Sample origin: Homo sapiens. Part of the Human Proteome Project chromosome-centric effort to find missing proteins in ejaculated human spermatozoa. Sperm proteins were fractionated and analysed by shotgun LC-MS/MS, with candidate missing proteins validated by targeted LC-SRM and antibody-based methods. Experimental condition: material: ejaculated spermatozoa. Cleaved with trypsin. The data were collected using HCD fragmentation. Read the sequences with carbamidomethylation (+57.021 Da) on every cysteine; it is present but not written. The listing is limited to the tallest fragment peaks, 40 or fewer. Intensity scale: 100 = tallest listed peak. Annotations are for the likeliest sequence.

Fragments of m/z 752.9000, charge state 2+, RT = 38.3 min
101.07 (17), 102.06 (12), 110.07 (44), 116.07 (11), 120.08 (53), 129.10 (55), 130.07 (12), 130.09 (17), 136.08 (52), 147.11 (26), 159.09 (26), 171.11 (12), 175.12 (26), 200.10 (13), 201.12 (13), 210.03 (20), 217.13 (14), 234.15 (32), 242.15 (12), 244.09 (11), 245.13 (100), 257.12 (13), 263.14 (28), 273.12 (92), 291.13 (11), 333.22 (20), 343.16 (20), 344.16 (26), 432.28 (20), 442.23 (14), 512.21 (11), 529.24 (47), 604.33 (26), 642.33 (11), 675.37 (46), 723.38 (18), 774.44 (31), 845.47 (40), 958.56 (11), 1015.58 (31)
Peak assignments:
  101.07 imm. Q
  116.07 a1
  120.08 imm. F
  129.10 y1-18
  130.09 y1-17
  147.11 y1
  171.11 internal GL
  200.10 internal AQ
  234.15 y2
  242.15 internal GLA
  244.09 internal AGD
  257.12 internal AQG
  263.14 a2
  273.12 b2-18
  291.13 b2
  333.22 y3
  343.16 internal VAGD
  344.16 b3-18
  432.28 y4
  529.24 b5-18
  604.33 y6
  642.33 b6-18
  675.37 y7
  774.44 y8
  845.47 y9
  958.56 y10
  1015.58 y11
Candidate sequences:
#1 (+42.01)-TFAQGLAVAGDVVSK 0.90
Formula: C67H109N17O22; Protein match: Glypican-4 (GPC4, O75487); Measured neutral mass: 1503.785 Da; Order not fixed by the main ion series: T1-F2, A3-Q4, G10-D11